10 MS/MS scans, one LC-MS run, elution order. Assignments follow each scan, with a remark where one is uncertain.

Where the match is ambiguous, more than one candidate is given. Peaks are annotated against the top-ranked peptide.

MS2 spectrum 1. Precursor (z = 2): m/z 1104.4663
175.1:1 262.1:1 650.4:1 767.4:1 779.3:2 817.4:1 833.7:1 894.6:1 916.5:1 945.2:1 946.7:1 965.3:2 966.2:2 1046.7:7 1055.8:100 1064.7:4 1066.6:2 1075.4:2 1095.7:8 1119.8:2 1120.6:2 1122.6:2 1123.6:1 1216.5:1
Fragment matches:
  175.1 y1
  262.1 y2
  650.4 y5
  779.3 y6
  817.4 b8
  1216.5 b13-H3PO4
  1055.8 parent-H3PO4++
  1095.7 parent-H2O++
Best match: SRVNSSGES(ph)GGESDEFLQSR, 35%; or SRVNSSGESGGES(ph)DEFLQSR, 35%; or S(ph)RVNSSGESGGESDEFLQSR, 5%; or SRVNS(ph)SGESGGESDEFLQSR, 5%; or something else, 20%
Too few site-determining ions to place the modification firmly.

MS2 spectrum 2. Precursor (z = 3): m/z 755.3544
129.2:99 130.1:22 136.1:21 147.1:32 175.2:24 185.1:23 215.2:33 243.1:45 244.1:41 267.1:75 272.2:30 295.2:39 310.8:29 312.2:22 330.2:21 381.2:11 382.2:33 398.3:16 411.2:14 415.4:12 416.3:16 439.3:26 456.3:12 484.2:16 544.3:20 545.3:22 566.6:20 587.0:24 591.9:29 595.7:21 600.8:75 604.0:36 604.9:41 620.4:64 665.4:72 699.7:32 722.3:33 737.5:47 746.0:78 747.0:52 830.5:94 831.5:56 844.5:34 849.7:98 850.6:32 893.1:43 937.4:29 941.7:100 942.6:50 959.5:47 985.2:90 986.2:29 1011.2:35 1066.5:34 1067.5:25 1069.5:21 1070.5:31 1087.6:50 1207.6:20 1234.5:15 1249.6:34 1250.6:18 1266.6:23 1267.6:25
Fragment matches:
  175.2 y1
  272.2 y2
  620.4 y5
  310.8 y5++
  830.5 y7
  959.5 y8
  1087.6 y9
  544.3 y9++
  295.2 b2
  382.2 b3
  1069.5 y9-H2O
  267.1 a2
  136.1 imm. Y
  831.5 y7 isotope
Best match: MYSPSPSDGPASQQ(deam)PLPNHPR, 65%; or MYSPSPSDGPASQQPLPNHPR with an M+1 precursor, 15%; or MYSPSPSDGPASQ(deam)QPLPNHPR, 5%; or something else, 15%
Protein: Protein transport protein Sec16A (Sec16a, E9QAT4); Location: 1026-1046

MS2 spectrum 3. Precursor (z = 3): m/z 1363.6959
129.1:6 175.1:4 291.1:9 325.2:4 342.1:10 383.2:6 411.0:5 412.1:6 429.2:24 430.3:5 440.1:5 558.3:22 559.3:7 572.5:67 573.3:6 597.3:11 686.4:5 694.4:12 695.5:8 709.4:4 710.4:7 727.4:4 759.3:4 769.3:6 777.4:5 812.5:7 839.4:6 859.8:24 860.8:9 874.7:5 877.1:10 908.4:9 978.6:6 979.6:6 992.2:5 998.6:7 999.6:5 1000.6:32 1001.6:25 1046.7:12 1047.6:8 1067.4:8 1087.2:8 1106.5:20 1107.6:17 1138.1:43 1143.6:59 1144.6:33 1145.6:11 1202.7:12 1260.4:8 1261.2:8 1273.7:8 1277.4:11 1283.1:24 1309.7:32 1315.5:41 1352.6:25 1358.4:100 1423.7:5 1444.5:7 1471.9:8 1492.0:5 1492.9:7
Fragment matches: none
Best match: unassigned

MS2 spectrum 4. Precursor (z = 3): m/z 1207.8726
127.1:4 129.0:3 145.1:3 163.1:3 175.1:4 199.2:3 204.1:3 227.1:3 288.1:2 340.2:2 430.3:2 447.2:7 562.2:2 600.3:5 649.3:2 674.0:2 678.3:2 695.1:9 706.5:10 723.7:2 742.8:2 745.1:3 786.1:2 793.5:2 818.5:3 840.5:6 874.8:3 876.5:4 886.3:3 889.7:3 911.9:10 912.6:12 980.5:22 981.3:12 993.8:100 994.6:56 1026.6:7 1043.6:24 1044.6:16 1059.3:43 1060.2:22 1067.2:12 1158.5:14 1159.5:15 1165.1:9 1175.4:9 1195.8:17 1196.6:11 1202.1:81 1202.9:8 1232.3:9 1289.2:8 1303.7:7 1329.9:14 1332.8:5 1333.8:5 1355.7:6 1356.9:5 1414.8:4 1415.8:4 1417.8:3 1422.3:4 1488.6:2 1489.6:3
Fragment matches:
  447.2 y4
  562.2 y5
  649.3 y6
  706.5 y7
  876.5 y9
  1175.4 y12
  1232.3 y13
  742.8 y15++
  912.6 y18++
  993.8 y19++
  1067.2 y20++
  288.1 b2
  600.3 b5
  1026.6 b9
  1488.6 b13
  818.5 b14++
  1195.8 b20++
  1329.9 b23++
  1059.3 b29+++
  1159.5 b32+++
  1158.5 y12-NH3
  1202.1 parent-H2O+++
Best match: RMPSQPLTDSMEDFYPNKN(deam)HGPDSGIGSDNGEK, 40%; or RMPSQPLTDSMEDFYPNKNHGPDSGIGSDNGEK with an M+1 precursor, 35%; or RMPSQPLTDSMEDFYPN(deam)KNHGPDSGIGSDNGEK, 15%
A deamidated peptide is hard to tell from a heavier isotope of the unmodified one.
Protein: Leucine-rich repeat and calponin homology domain-containing protein 2 (Lrch2, Q3UMG5); Location: 332-364

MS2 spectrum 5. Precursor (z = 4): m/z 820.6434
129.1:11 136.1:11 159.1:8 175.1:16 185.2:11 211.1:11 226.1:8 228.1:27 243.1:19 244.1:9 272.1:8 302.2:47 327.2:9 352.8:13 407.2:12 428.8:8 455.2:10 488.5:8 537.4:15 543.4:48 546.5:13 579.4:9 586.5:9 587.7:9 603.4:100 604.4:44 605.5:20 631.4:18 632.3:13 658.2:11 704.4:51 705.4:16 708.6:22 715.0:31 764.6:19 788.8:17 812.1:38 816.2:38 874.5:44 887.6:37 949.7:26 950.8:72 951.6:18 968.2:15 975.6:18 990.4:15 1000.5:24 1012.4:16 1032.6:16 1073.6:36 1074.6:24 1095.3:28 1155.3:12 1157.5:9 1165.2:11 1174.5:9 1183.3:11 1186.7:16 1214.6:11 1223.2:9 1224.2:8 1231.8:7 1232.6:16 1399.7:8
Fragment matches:
  175.1 y1
  407.2 y3
  603.4 y5
  302.2 y5++
  704.4 y6
  352.8 y6++
  874.5 y8
  975.6 y9
  488.5 y9++
  1032.6 y10
  812.1 y15++
  1095.3 y20++
  1174.5 y22++
  228.1 b2
  327.2 b3
  546.5 b10++
  708.6 b13++
  950.8 b17++
  1165.2 y22-H2O++
  211.1 b2-NH3
  1183.3 b23-H3PO4++
  1223.2 b23-H2O++
  990.4 b9 or y18++
  1073.6 b10-H2O or b19++
  816.2 parent-H2O++++
  604.4 y5 isotope
  705.4 y6 isotope
Best match: VQVERS(ph)PGGTPLNNKENMDTGTGLTPVMTR, 80%; or VQVERSPGGT(ph)PLNNKENMDTGTGLTPVMTR, 10%
Too few site-determining ions to place the modification firmly.
Protein: Proline-rich protein 11 (Prr11, Q8BHE0); Location: 310-339

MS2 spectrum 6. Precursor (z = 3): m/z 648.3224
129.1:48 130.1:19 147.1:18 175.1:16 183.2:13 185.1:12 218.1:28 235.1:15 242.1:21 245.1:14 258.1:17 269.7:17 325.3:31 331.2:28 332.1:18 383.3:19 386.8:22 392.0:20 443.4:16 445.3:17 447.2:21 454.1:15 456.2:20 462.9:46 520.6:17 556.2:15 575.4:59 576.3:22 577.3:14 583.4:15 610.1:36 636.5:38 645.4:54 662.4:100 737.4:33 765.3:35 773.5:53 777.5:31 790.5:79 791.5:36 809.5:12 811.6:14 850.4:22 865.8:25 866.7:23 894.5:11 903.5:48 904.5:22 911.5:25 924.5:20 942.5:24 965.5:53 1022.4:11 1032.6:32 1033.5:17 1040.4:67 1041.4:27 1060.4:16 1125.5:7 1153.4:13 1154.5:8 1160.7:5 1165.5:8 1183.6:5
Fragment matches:
  147.1 y1
  218.1 y2
  575.4 y5
  662.4 y6
  790.5 y7
  903.5 y8
  1032.6 y9
  1160.7 y10
  911.5 b8
  456.2 b8++
  1040.4 b9
  1153.4 b10
  129.1 y1-H2O
  773.5 y7-NH3
  443.4 y8-H2O++
  765.3 b7-H2O
  447.2 b8-H2O++
  942.5 b9-H3PO4
  1183.6 b11-H3PO4
  850.4 b16-H3PO4++
  1125.5 a10
  331.2 y3 or b3
  576.3 y5 isotope
  791.5 y7 isotope
  904.5 y8 isotope
  1033.5 y9 isotope
  1041.4 b9 isotope
  1154.5 b10 isotope
Best match: KTTSS(ph)PTQELQSPFLAK, 65%; or KTTS(ph)SPTQELQSPFLAK, 20%; or KT(ph)TSSPTQELQSPFLAK, 5%; or KTT(ph)SSPTQELQSPFLAK, 5%
Too few site-determining ions to place the modification firmly.

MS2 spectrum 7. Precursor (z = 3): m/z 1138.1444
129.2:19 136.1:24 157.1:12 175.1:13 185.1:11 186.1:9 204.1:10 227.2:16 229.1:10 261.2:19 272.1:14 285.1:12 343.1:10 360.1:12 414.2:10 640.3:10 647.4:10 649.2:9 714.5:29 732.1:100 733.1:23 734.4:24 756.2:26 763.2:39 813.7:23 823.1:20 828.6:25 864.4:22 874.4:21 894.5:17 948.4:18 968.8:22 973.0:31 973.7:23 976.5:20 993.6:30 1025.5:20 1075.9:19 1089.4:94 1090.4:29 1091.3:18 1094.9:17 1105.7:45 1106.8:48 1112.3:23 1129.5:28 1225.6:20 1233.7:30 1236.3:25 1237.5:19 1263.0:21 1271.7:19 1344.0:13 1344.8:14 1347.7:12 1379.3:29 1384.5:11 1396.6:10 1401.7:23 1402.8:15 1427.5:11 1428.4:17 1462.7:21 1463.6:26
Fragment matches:
  261.2 y2
  647.4 y5
  734.4 y6
  976.5 y8
  1105.7 y9
  1462.7 y12
  732.1 y12++
  813.7 y13++
  185.1 b2
  1427.5 b12
  714.5 b12++
  763.2 b13++
  828.6 b14++
  1089.4 b27+++
  129.2 y1-H2O
  1347.7 y11-H2O
  157.1 a2
  136.1 imm. Y
Best match: ALEETEEDHEEDPMMYPEMELESEKENK with an M+1 precursor, 90%
Protein: Gap junction gamma-1 protein (Gjc1, P28229); Location: 126-153

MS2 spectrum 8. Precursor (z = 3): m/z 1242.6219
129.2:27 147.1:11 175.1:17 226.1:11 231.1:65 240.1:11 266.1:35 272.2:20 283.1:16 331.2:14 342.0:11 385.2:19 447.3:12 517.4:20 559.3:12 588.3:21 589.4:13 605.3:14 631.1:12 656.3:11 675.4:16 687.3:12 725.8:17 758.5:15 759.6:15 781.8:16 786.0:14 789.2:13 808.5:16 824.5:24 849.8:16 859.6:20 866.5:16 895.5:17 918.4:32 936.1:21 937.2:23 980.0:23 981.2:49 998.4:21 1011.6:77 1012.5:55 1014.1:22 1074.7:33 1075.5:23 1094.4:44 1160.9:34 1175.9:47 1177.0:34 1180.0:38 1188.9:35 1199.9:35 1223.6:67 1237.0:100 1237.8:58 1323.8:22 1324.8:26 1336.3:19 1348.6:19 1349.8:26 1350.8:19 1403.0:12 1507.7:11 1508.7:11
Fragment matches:
  147.1 y1
  331.2 y3
  517.4 y4
  588.3 y5
  687.3 y6
  758.5 y7
  1188.9 y23++
  1508.7 y29++
  1199.9 y34+++
  266.1 b2
  1349.8 b12
  675.4 b12++
  1011.6 b18++
  1403.0 b27++
  129.2 y1-H2O
  1350.8 b12 isotope
Best match: KHPIAYTSKPLLPDEDSEGPQSGGDSPYAVAWALK with an M+1 precursor, 65%; or KHPIAYTSKPLLPDEDSEGPQ(deam)SGGDSPYAVAWALK, 20%
A deamidated peptide is hard to tell from a heavier isotope of the unmodified one.
Protein: Protein NYNRIN (Nynrin, Q5DTZ0); Location: 1126-1160

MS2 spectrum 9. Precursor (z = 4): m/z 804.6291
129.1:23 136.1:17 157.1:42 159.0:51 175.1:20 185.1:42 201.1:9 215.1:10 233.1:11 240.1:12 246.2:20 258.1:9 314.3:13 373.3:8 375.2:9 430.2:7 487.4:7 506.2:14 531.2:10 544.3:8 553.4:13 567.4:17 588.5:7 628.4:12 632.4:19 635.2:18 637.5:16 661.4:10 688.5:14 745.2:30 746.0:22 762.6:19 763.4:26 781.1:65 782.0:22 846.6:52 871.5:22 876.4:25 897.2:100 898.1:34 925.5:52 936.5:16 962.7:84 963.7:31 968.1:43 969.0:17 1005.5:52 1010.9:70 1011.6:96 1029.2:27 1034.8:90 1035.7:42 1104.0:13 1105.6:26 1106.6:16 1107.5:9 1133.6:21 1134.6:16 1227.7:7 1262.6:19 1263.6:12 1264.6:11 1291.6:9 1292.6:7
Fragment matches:
  175.1 y1
  246.2 y2
  375.2 y3
  506.2 y4
  635.2 y5
  763.4 y6
  876.4 y7
  1005.5 y8
  1133.6 y9
  567.4 y9++
  1262.6 y10
  688.5 y11++
  781.1 y13++
  846.6 y14++
  897.2 y15++
  962.7 y16++
  1227.7 y20++
  925.5 y22+++
  1010.9 y24+++
  1034.8 y25+++
  185.1 b2
  314.3 b3
  553.4 b9++
  1291.6 b10
  762.6 b12++
  544.3 b9-H2O++
  157.1 a2 or y1-H2O
  968.1 y23+++ or b16-H2O++
  1105.6 b9 or b18++
  136.1 imm. Y
  159.0 imm. W
  1134.6 y9 isotope
  1263.6 y10 isotope
  1292.6 b10 isotope
Best match: LAEQYREQSWMTMANLEKELQEMEAR with an M+1 precursor, 80%; or something else, 20%

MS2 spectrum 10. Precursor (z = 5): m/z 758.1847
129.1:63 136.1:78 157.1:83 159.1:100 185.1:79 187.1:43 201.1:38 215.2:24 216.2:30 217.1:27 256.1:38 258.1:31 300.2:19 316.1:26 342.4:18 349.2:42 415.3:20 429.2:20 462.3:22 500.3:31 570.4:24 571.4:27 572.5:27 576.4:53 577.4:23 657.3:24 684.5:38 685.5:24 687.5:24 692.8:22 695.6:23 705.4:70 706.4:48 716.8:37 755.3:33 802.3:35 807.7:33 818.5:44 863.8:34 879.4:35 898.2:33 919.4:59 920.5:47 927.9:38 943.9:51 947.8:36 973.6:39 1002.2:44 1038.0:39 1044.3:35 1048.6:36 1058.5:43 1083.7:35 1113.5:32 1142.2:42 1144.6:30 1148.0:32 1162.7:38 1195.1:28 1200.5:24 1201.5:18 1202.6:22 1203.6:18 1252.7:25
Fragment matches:
  349.2 y3
  462.3 y4
  576.4 y5
  705.4 y6
  818.5 y7
  919.4 y8
  1048.6 y9
  695.6 y12++
  1144.6 y19++
  1195.1 y20++
  185.1 b2
  256.1 b3
  684.5 b7
  157.1 y1-H2O or a2
  577.4 y5 isotope
Best match: ALALDEAVSQSAQITEFHDKIEPMLETLENLSSR with an M+1 precursor, 90%
Protein: Microtubule-actin crosslinking factor 1 (Macf1, A0A0A0MQH5); Location: 134-167

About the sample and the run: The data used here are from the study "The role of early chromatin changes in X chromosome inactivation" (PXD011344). The sample was sourced from Mus musculus. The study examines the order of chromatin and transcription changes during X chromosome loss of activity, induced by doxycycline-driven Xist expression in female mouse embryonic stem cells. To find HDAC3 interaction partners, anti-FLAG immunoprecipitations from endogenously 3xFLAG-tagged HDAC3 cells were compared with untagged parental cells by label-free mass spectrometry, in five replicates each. Recorded for this sample: strain: TX1072 female embryonic stem cell line or derived clone; material: embryonic stem cell nuclear extract; extract: anti-FLAG immunoprecipitation, on-bead digest. For digestion, trypsin was used. Fragment spectra were generated by HCD and measured on Orbitrap Fusion. The fragment scans are low resolution (about ±0.5 m/z).